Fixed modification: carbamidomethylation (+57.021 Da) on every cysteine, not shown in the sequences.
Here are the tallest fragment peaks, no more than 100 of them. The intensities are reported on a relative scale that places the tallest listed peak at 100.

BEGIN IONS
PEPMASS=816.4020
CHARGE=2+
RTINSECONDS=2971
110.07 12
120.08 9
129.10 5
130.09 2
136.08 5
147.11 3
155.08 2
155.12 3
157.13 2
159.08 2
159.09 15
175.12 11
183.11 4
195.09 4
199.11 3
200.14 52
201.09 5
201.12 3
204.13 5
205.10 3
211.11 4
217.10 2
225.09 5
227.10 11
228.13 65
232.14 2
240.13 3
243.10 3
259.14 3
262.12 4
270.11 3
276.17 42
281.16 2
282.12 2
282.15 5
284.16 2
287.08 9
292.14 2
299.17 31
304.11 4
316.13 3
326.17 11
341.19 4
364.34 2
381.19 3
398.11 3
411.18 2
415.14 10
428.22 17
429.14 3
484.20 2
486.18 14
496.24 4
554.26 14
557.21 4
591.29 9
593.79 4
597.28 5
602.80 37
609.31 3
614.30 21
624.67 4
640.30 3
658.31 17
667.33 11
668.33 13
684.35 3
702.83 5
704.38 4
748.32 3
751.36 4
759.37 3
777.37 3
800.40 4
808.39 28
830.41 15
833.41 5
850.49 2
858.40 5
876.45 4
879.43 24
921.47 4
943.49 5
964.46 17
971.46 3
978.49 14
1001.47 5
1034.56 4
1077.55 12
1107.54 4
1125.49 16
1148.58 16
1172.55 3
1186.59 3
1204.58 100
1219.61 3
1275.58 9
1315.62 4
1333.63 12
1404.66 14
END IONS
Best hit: NLAEPEVAGHWSHGK 0.99
Matched intensity: 61%; Protein match: Kelch domain-containing protein 9 (KLHDC9, Q8NEP7); Residues: 213-227; Measured neutral mass: 1630.789 Da; Stretches of unproven order: none
Labelled peaks: 1204.58 [b11], 228.13 [b2], 200.14 [a2], 602.80 [b11²⁺], 299.17 [b3], 808.39 [y7], 879.43 [y8], 614.30 [y5], 428.22 [b4], 658.31 [y12-H2O²⁺], 159.09 [imm W], 1404.66 [y13], 978.49 [y9], 110.07 [imm H], 1333.63 [y12], 326.17 [int(PEV)], 227.10 [int(EP)], 591.29 [int(PEVAGH)], 129.10 [y1-H2O], 282.15 [b3-NH3], 597.28 [y5-NH3], 1001.47 [b10-NH3], 201.09 [int(AE)], 702.83 [y13²⁺], 204.13 [y2], 751.36 [y6], 211.11 [b2-NH3], 341.19 [y3], 1315.62 [y12-H2O], 593.79 [b11-H2O²⁺], 195.09 [int(GH)], 1107.54 [y10], 1186.59 [y11-H2O], 199.11 [int(EP-CO)], 147.11 [y1], 759.37 [y14²⁺], 411.18 [b4-NH3], 130.09 [y1-NH3], 281.16 [b3-H2O], 282.12 [int(SHG)]

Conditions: The material is from Homo sapiens. Ions fragmented via HCD.